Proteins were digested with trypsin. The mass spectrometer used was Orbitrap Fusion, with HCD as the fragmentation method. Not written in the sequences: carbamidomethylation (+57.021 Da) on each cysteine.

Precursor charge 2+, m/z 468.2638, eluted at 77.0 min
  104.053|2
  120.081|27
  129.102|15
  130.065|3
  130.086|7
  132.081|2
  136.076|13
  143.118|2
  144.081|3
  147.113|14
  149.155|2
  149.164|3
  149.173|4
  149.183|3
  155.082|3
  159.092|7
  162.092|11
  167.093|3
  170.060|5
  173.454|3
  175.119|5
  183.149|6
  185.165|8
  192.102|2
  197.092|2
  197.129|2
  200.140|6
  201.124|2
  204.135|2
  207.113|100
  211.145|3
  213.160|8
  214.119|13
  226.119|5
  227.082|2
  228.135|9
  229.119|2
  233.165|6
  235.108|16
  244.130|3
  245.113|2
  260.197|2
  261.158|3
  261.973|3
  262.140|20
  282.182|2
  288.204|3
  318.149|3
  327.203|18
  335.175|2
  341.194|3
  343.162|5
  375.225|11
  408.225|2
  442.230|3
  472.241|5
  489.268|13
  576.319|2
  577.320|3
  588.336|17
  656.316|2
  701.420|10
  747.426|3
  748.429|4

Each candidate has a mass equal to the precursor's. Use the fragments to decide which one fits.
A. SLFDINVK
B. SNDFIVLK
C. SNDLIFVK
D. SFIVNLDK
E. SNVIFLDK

Candidate D.

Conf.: 99%
Marked peaks: 147.113 [y1] | 262.140 [y2] | 375.225 [y3] | 489.268 [y4] | 588.336 [y5] | 701.420 [y6] | 235.108 [b2] | 129.102 [y1-H2O] | 130.086 [y1-NH3] | 244.130 [y2-H2O] | 245.113 [y2-NH3] | 472.241 [y4-NH3] | 207.113 [a2] | 185.165 [internal IV-CO] | 200.140 [internal NL-CO] | 201.124 [internal LD-CO] | 213.160 [internal IV] | 214.119 [internal VN] | 228.135 [internal NL] | 229.119 [internal LD] | 233.165 [internal FI-CO] | 261.158 [internal FI] | 327.203 [internal IVN] | 343.162 [internal NLD] | 442.230 [internal VNLD] | 120.081 [imm(F)]